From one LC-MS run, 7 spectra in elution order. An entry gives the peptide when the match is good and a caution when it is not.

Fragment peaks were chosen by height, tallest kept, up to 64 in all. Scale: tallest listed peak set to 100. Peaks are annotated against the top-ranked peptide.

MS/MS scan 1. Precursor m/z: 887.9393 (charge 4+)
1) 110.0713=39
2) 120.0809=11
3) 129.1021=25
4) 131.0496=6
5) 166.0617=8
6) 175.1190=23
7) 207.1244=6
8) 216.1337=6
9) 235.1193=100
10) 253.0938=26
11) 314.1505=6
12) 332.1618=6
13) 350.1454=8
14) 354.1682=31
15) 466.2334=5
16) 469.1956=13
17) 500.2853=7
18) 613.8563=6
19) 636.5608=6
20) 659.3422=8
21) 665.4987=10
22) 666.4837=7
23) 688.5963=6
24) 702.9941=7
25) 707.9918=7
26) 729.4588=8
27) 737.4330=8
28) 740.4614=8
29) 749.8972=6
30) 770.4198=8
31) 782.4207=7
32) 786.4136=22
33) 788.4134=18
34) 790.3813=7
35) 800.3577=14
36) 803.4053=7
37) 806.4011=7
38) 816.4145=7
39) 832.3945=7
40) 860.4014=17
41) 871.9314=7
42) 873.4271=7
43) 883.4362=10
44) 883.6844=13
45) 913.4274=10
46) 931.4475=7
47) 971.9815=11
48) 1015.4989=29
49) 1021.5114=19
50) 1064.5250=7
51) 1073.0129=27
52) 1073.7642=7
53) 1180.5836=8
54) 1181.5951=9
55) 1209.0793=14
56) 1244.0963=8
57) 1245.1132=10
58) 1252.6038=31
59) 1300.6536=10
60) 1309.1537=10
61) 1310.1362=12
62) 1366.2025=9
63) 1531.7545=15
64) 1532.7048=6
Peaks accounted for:
mz,ion
175.1190,y1 +R
500.2853,y4 +PVE
786.4136,y7 +ASQ
659.3422,y11++
871.9314,y14++ +C(cam)QH
971.9815,y16++ +SL
1015.4989,y17++ +S
1073.0129,y18++ +D
1180.5836,y20++ +SK
1209.0793,y21++ +G
806.4011,y21+++
1252.6038,y22++ +S
1309.1537,y23++ +L
235.1193,b2 +HP
931.4475,b8
466.2334,b8++
1300.6536,y11-NH3
1244.0963,y22-NH3++
354.1682,b3-H2O
469.1956,b4-H2O
800.3577,b7-H2O
913.4274,b8-H2O
207.1244,a2
883.4362,prec-NH3++++
216.1337,int(SK)
253.0938,int(HD)
314.1505,int(PSF-H2O)
332.1618,int(PSF)
350.1454,int(PHD)
110.0713,imm. H
120.0809,imm. F
883.6844,prec-NH3++++ 13C
Likeliest peptide: HPHDPSFLLSGSKDSSLC(cam)QHLFRDASQPVER isolated at M+1, 0.90
Modified residues: carbamidomethylation on C18
Formula: C153H235N47O49S
Intensity explained: 65%
Backbone bonds with an ion: 13 of 30

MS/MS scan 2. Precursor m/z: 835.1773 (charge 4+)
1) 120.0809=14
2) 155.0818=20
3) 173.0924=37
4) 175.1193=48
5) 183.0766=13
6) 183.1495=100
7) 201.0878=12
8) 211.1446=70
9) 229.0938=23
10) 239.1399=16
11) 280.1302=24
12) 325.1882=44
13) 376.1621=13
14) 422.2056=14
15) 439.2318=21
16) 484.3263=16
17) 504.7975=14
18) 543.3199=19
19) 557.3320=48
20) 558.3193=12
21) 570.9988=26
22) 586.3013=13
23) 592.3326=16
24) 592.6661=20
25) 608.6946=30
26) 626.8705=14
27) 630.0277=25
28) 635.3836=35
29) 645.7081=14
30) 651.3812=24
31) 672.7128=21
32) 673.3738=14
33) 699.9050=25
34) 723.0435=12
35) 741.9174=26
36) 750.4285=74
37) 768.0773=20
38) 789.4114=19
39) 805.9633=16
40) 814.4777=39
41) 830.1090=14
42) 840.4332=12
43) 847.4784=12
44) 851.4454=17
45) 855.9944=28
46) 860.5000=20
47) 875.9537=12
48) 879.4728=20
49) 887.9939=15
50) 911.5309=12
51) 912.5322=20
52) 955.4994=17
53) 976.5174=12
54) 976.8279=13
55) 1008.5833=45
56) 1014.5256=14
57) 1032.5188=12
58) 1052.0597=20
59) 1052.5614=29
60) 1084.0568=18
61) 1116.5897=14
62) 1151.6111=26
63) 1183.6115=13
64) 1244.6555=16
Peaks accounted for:
mz,ion
175.1193,y1 +R
860.5000,y7
557.3320,y9++ +PR
635.3836,y10++ +R
699.9050,y11++ +E
750.4285,y12++ +T
814.4777,y13++ +K
543.3199,y13+++
887.9939,y14++ +M(ox)
592.3326,y14+++
630.0277,y15+++ +L
672.7128,y16+++ +Q
1084.0568,y17++ +C(triox)
723.0435,y17+++
1183.6115,y19++ +AQ
789.4114,y19+++
851.4454,y21+++ +SV
201.0878,b2 +EA
626.8705,y10-NH3++
741.9174,y12-NH3++
805.9633,y13-NH3++
855.9944,y14-CH4SO++
879.4728,y14-NH3++
1052.0597,y17-CH4SO++
1151.6111,y19-CH4SO++
183.0766,b2-H2O
280.1302,b3-H2O
173.0924,a2
183.1495,int(PL-CO)
211.1446,int(PL)
229.0938,int(NN)
325.1882,int(PLN)
376.1621,int(NNF)
439.2318,int(PLNN)
586.3013,int(PLNNF)
120.0809,imm. F
592.6661,y14+++ 13C
1052.5614,y17-CH4SO++ 13C
Likeliest peptide: EAPLNNFSVAQC(triox)QLM(ox)KTERPRPNTFIIR, 0.90
Modified residues: trioxidation on C12 and oxidation on M15
Formula: C143H233N43O45S2
Intensity explained: 70%
Backbone bonds with an ion: 14 of 27

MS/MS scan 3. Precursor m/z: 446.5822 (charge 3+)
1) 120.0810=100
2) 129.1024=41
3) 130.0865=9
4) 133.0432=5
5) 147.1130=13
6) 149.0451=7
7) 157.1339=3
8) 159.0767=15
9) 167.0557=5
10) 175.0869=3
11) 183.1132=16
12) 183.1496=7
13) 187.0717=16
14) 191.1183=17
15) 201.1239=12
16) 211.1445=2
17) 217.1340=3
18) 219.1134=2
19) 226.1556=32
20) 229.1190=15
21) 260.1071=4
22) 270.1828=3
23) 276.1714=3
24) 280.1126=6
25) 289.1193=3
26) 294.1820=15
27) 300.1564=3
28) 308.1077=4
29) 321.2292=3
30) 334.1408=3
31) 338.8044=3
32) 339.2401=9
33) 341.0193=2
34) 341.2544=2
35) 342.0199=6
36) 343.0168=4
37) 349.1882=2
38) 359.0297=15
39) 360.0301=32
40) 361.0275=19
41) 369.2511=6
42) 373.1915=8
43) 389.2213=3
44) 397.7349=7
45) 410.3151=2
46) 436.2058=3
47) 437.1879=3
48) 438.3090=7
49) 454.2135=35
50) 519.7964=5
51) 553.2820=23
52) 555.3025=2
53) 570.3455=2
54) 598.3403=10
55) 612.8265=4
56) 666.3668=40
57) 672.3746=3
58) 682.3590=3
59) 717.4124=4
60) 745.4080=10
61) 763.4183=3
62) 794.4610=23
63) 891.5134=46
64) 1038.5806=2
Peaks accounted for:
mz,ion
147.1130,y1 +K
294.1820,y2 +F
454.2135,y3 +C(cam)
553.2820,y4 +V
666.3668,y5 +L
794.4610,y6 +K
397.7349,y6++
891.5134,y7 +P
1038.5806,y8 +F
519.7964,y8++
612.8265,y10++ +DA
229.1190,b2 +LD
300.1564,b3 +A
672.3746,b6 +FPK
129.1024,y1-H2O
130.0865,y1-NH3
276.1714,y2-H2O
436.2058,y3-H2O
437.1879,y3-NH3
389.2213,y6-NH3++
201.1239,a2
159.0767,int(DA-CO)
187.0717,int(DA)
191.1183,int(AF-CO)
219.1134,int(AF)
226.1556,int(PK)
260.1071,int(VC(cam))
280.1126,int(C(cam)F-CO)
308.1077,int(C(cam)F)
334.1408,int(DAF)
339.2401,int(PKL)
341.2544,int(KLV)
373.1915,int(LVC(cam))
438.3090,int(PKLV)
598.3403,int(PKLVC(cam))
745.4080,int(PKLVC(cam)F)
120.0810,imm. F
133.0432,imm. C(cam)
Likeliest peptide: LDAFPKLVC(cam)FK, 0.99
Modified residues: carbamidomethylation on C9
Formula: C64H100N14O15S
Intensity explained: 78%
Backbone bonds with an ion: 10 of 10

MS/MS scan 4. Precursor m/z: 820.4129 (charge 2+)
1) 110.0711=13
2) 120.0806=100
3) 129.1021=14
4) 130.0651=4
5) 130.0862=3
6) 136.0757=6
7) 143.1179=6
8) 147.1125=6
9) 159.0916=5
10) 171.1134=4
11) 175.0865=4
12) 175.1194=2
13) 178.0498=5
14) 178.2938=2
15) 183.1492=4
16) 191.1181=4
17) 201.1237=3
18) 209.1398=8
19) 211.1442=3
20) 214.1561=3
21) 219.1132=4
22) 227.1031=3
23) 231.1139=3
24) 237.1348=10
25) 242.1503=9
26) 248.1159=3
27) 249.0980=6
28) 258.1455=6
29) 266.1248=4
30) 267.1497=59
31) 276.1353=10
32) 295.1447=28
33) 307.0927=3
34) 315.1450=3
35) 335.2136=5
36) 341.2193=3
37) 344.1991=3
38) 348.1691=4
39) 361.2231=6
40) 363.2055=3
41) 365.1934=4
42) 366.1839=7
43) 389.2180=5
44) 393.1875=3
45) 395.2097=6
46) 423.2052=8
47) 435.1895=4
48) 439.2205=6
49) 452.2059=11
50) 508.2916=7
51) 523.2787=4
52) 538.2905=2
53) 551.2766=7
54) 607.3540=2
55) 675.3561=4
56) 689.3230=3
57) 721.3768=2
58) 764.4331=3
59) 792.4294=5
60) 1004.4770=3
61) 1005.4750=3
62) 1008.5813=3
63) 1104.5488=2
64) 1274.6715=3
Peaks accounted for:
mz,ion
147.1125,y1 +K
439.2205,y3 +YE
538.2905,y4 +V
675.3561,y5 +H
1005.4750,y7 +W(ox)Q
1104.5488,y8 +V
1274.6715,y10 +GI
295.1447,b2 +FF
366.1839,b3 +A
423.2052,b4 +G
129.1021,y1-H2O
130.0862,y1-NH3
258.1455,y2-H2O
348.1691,b3-H2O
267.1497,a2
395.2097,a4
143.1179,int(GI-CO)
171.1134,int(GI)
191.1181,int(FA-CO)
209.1398,int(HV-CO)
219.1132,int(FA)
237.1348,int(HV)
242.1503,int(AGI)
266.1248,int(QH)
276.1353,int(FAG)
341.2193,int(AGIV)
365.1934,int(QHV)
389.2180,int(FAGI)
110.0711,imm. H
120.0806,imm. F
136.0757,imm. Y
159.0916,imm. W
Likeliest peptide: FFAGIVW(ox)QHVYEK, 0.40

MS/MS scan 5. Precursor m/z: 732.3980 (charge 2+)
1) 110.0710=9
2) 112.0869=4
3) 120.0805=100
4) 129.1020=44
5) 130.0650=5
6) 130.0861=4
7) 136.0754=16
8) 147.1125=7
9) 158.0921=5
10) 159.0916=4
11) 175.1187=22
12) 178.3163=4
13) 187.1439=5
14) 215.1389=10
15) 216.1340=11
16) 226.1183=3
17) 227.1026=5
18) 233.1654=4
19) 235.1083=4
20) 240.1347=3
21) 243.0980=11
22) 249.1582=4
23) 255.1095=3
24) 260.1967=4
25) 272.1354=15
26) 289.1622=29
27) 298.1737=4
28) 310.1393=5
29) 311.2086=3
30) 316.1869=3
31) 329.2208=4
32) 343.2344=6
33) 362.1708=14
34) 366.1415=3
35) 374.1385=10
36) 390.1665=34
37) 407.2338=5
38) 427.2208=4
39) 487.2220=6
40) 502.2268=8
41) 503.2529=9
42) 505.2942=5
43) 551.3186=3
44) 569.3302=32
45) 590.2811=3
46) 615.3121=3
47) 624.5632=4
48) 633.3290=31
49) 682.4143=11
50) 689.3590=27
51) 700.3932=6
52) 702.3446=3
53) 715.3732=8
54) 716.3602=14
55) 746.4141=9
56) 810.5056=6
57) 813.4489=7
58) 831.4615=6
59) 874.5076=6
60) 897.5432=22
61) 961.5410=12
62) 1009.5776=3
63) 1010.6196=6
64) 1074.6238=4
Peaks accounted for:
mz,ion
147.1125,y1 +K
260.1967,y2 +L
407.2338,y3 +M(ox)
633.3290,y5 +PE
746.4141,y6 +L
874.5076,y7 +K
961.5410,y8 +S
1074.6238,y9 +L
243.0980,b2 +(fo)-VD
390.1665,b3 +F
503.2529,b4 +L
590.2811,b5 +S
831.4615,b7 +KL
129.1020,y1-H2O
130.0861,y1-NH3
343.2344,y3-CH4SO
569.3302,y5-CH4SO
615.3121,y5-H2O
682.4143,y6-CH4SO
810.5056,y7-CH4SO
897.5432,y8-CH4SO
1010.6196,y9-CH4SO
813.4489,b7-H2O
362.1708,a3
700.3932,prec-CH4SO++
311.2086,int(LSK-H2O)
329.2208,int(LSK)
374.1385,int(PEM(ox))
487.2220,int(LPEM(ox))
120.0805,imm. F
Likeliest peptide: (fo)-VDFLSKLPEM(ox)LK, 0.85
Modified residues: formylation on the N-terminus and oxidation on M10
Formula: C67H110N14O20S
Intensity explained: 62%
Backbone bonds with an ion: 9 of 11

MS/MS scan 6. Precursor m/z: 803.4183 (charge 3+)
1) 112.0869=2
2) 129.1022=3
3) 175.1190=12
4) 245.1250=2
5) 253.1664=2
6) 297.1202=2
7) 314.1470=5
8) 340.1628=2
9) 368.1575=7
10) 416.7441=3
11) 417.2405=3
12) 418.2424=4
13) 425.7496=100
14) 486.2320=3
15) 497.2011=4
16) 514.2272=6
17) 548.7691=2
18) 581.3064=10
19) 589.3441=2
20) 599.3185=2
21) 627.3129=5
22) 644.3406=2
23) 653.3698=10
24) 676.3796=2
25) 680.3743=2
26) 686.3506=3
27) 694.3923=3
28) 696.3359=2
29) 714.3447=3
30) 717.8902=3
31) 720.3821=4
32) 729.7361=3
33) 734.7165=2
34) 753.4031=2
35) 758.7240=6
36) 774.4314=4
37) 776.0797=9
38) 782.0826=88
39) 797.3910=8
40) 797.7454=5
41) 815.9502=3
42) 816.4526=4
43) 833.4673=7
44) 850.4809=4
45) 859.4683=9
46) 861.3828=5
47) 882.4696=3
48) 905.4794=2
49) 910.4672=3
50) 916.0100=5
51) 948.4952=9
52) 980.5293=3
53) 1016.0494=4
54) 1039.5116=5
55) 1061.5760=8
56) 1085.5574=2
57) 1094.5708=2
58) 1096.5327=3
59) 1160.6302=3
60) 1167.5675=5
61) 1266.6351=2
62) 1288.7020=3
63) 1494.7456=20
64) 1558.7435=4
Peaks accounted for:
mz,ion
175.1190,y1 +R
418.2424,y4 +GVS
581.3064,y5 +Y
425.7496,y7++ +IR
589.3441,y10++ +VLD
653.3698,y12++ +GA
717.8902,y13++ +E
774.4314,y14++ +L
314.1470,b2 +(fo)-ER
514.2272,b4 +AE
627.3129,b5 +I
714.3447,b6 +S
861.3828,b7 +M(ox)
1558.7435,b14
245.1250,y2-NH3
720.3821,y6-NH3
833.4673,y7-NH3
416.7441,y7-H2O++
417.2405,y7-NH3++
948.4952,y8-NH3
1061.5760,y9-NH3
1288.7020,y12-NH3
882.4696,y16-H2O++
297.1202,b2-NH3
368.1575,b3-NH3
497.2011,b4-NH3
696.3359,b6-H2O
910.4672,b8-CH4SO
1039.5116,b9-CH4SO
1096.5327,b10-CH4SO
1167.5675,b11-CH4SO
1266.6351,b12-CH4SO
1494.7456,b14-CH4SO
486.2320,a4
599.3185,a5
686.3506,a6
782.0826,prec-CH4SO+++
797.7454,prec-NH3+++
112.0869,imm. R-NH3
Likeliest peptide: (fo)-ERAEISM(ox)LEGAVLDIRYGVSR, 0.90
Modified residues: formylation on the N-terminus and oxidation on M7
Formula: C102H170N30O35S
Intensity explained: 81%
Backbone bonds with an ion: 12 of 20

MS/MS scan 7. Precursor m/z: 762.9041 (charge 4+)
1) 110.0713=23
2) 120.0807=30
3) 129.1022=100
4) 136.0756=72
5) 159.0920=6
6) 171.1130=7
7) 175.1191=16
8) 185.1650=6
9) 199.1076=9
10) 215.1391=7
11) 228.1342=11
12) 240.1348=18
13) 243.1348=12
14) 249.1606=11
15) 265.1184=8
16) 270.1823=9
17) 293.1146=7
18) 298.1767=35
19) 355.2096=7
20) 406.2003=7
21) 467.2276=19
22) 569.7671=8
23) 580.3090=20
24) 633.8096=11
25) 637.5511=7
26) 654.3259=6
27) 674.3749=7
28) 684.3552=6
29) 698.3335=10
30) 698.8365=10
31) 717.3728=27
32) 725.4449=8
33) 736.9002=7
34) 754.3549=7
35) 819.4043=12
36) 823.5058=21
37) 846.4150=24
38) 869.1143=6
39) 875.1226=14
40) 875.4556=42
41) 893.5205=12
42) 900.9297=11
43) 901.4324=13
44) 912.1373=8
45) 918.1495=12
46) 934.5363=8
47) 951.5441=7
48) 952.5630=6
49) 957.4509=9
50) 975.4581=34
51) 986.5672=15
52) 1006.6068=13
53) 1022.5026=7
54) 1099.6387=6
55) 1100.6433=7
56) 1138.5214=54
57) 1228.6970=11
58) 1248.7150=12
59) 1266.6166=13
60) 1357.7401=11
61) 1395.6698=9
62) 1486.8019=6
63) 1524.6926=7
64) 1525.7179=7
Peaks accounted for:
mz,ion
175.1191,y1 +R
467.2276,y3 +YE
580.3090,y4 +L
717.3728,y5 +H
846.4150,y6 +E
975.4581,y7 +E
1138.5214,y8 +Y
569.7671,y8++
1266.6166,y9 +K
633.8096,y9++
1395.6698,y10 +E
698.3335,y10++
1524.6926,y11 +E
819.4043,y12++ +L
900.9297,y13++ +Y
875.1226,y20+++
199.1076,b2 +(fo)-GL
298.1767,b3 +V
893.5205,b8
1006.6068,b9 +L
1248.7150,b11 +LE
957.4509,y7-H2O
171.1130,a2
270.1823,a3
215.1391,int(LE-CO)
228.1342,int(VQ)
243.1348,int(LE)
265.1184,int(EY-CO)
293.1146,int(EY)
355.2096,int(PTR)
406.2003,int(LEY)
110.0713,imm. H
136.0756,imm. Y
698.8365,y10++ 13C
875.4556,y20+++ 13C
901.4324,y13++ 13C
Likeliest peptide: (fo)-GLVQPTRLLLEYLEEKYEEHLYER, 0.75

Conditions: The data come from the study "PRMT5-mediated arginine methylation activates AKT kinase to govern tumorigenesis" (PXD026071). Organism: Homo sapiens. HA-AKT1 immunoprecipitated from transfected HEK293T cells, SDS-PAGE band excised, trypsin digested; EASY nLC 1200, C18 50 cm column, 180 min gradient; Orbitrap Fusion Lumos DDA with HCD; MaxQuant search. The digest was prepared with trypsin. Data were collected with HCD fragmentation on Orbitrap Fusion Lumos.